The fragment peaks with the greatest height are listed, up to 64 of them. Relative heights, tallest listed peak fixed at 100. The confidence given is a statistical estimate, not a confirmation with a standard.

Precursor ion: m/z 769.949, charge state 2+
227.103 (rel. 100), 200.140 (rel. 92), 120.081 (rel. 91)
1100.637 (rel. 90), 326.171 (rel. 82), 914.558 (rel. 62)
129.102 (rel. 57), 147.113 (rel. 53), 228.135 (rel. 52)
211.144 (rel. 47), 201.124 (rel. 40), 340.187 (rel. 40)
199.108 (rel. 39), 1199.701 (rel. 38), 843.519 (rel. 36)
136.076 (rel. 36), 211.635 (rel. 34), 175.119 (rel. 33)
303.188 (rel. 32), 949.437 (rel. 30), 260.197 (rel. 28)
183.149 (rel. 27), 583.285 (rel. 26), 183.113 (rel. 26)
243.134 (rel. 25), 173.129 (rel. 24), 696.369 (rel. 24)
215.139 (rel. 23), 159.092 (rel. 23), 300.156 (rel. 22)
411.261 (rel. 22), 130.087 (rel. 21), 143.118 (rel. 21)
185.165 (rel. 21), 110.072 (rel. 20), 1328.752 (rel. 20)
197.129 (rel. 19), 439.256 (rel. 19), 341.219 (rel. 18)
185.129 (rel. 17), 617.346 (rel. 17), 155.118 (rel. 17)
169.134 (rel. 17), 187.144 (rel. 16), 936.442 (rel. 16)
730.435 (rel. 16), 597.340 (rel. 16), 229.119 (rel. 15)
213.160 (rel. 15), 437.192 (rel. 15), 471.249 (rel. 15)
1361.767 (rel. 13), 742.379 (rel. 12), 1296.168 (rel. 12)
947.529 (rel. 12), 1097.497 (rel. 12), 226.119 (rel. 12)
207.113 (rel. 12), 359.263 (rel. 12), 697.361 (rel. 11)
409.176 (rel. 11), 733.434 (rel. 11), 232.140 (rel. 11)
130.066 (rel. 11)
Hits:
#1 IPEVWAILEEVIK, probability 0.99
Modifications: none
Elemental formula: C74H119N15O20
Calculated monoisotopic mass: 1537.8756 Da
Cleavages seen: 10 of 12
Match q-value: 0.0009
Order taken from the database: I1-P2
Fragment matches:
227.103 (rel. 100) (n/a), 200.140 (rel. 92) (n/a), 120.081 (rel. 91) (n/a)
1100.637 (rel. 90) (y9), 326.171 (rel. 82) (internal PEV), 914.558 (rel. 62) (y8)
129.102 (rel. 57) (y1-H2O), 147.113 (rel. 53) (y1), 228.135 (rel. 52) (n/a)
211.144 (rel. 47) (b2), 201.124 (rel. 40) (n/a), 340.187 (rel. 40) (b3)
199.108 (rel. 39) (n/a), 1199.701 (rel. 38) (y10), 843.519 (rel. 36) (y7)
136.076 (rel. 36) (n/a), 211.635 (rel. 34) (n/a), 175.119 (rel. 33) (n/a)
303.188 (rel. 32) (n/a), 949.437 (rel. 30) (n/a), 260.197 (rel. 28) (y2)
183.149 (rel. 27) (a2), 583.285 (rel. 26) (internal PEVWA), 183.113 (rel. 26) (n/a)
243.134 (rel. 25) (n/a), 173.129 (rel. 24) (n/a), 696.369 (rel. 24) (b6)
215.139 (rel. 23) (n/a), 159.092 (rel. 23) (immonium W), 300.156 (rel. 22) (n/a)
411.261 (rel. 22) (a4), 130.087 (rel. 21) (y1-NH3), 143.118 (rel. 21) (n/a)
185.165 (rel. 21) (n/a), 110.072 (rel. 20) (n/a), 1328.752 (rel. 20) (y11)
197.129 (rel. 19) (n/a), 439.256 (rel. 19) (b4), 341.219 (rel. 18) (n/a)
185.129 (rel. 17) (n/a), 617.346 (rel. 17) (y5), 155.118 (rel. 17) (n/a)
169.134 (rel. 17) (n/a), 187.144 (rel. 16) (n/a), 936.442 (rel. 16) (n/a)
730.435 (rel. 16) (y6), 597.340 (rel. 16) (n/a), 229.119 (rel. 15) (n/a)
213.160 (rel. 15) (n/a), 437.192 (rel. 15) (n/a), 471.249 (rel. 15) (n/a)
1361.767 (rel. 13) (n/a), 742.379 (rel. 12) (n/a), 1296.168 (rel. 12) (n/a)
947.529 (rel. 12) (n/a), 1097.497 (rel. 12) (n/a), 226.119 (rel. 12) (n/a)
207.113 (rel. 12) (n/a), 359.263 (rel. 12) (y3), 697.361 (rel. 11) (n/a)
409.176 (rel. 11) (n/a), 733.434 (rel. 11) (n/a), 232.140 (rel. 11) (n/a)
130.066 (rel. 11) (n/a)

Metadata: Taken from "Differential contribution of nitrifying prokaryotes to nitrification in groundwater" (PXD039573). Recorded for this sample: material: groundwater filter biomass (0.2 µm); setting: karstic carbonate rock aquifer groundwater; extract: phenol-chloroform protein extract, in-gel tryptic digest. The protein sample was treated with trypsin for digestion. Run on Q Exactive HF, fragmented with HCD.